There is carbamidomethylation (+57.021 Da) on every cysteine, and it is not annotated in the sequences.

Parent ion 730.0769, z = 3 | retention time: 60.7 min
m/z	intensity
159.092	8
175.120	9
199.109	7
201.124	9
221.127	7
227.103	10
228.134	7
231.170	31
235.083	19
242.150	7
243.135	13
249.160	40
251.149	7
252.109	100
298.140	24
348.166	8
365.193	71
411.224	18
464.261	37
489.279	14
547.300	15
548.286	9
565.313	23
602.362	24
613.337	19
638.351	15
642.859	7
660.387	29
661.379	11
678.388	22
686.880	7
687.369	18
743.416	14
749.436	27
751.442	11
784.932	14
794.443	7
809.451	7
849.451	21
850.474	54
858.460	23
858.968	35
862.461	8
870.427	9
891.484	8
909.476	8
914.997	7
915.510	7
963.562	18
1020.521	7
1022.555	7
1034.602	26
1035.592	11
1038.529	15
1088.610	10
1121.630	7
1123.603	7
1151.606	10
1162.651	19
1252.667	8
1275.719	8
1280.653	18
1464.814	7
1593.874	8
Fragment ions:
y(2) +VL 231.170
y(11)++ 642.859
b(2) +NH 252.109
b(3) +L 365.193
b(4) +V 464.261
b(5) +T 565.313
b(6) +L 678.388
b(10) 1088.610
b(11)++ +H 613.337
b(12)++ +F 686.880
b(13)++ +L 743.416
b(15)++ +TE 858.460
b(16)++ +I 914.997
b(2)-NH3 235.083
b(3)-NH3 348.166
b(5)-H2O 547.300
b(5)-NH3 548.286
b(6)-H2O 660.387
b(14)-H2O++ 784.932
b(15)-H2O++ 849.451
internal-PE-CO 199.109
internal-VT 201.124
internal-PE 227.103
internal-EI 243.135
internal-HL 251.149
internal-PEA 298.140
internal-LPEA 411.224
b(15)++ isotope 858.968
Rank 1: NHLVTLPEAIHFLTEIEVL [high]
Modifications: none; Precursor mass error: +6.8 ppm; Share of listed intensity explained: 56%; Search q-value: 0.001; Protein match: Protein flightless-1 homolog (FLII, Q13045); Species: Homo sapiens; Termini: one end was not made by the enzyme; Stretches of unproven order: N1-H2, P7-E8, A9-I10, T14-E15, V18-L19

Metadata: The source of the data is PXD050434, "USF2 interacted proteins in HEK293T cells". In terms of species, the sample is from Homo sapiens. Enzyme used for proteolysis: trypsin. The measurements used Orbitrap Exploris 240 as the mass spectrometer and HCD for fragmentation.